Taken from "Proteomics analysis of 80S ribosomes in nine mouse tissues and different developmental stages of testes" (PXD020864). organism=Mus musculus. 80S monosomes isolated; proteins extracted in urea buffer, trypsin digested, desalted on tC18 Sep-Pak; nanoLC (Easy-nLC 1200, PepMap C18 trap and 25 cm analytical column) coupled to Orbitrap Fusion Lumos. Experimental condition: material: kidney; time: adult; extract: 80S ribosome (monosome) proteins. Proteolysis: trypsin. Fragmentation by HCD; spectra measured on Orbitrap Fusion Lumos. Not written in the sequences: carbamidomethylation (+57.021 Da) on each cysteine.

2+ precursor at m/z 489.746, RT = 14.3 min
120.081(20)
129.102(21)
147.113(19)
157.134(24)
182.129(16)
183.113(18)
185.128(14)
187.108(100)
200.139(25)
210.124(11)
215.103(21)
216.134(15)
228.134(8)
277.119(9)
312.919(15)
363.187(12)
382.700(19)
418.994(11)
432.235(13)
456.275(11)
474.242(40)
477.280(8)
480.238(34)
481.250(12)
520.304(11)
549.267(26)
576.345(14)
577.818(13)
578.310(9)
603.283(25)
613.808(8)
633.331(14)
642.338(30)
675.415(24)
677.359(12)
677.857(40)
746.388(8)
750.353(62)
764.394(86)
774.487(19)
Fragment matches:
mz,ion
129.10,y1-H2O+
147.11,y1+
187.11,a2+
215.10,b2+
363.19,y3+
382.70,y6++
432.24,y7++
549.27,y4+
677.36,y5+
746.39,y6-H2O+
764.39,y6+
Peptide call: DVSKWSEK 99%
Modifications: none
Elemental formula: C43H67N11O15
Bonds covered: 6 of 7
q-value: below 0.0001
From protein: Serine hydrolase BPHL (Bphl, Q8R164)
Organism: Mus musculus
Probably mixed in: LAEDGAHVVVSSRK/3 at m/z 489.93, with b2+ 185.13, y4+ 477.28, y5+ 576.35, y6+ 675.42, y7+ 774.49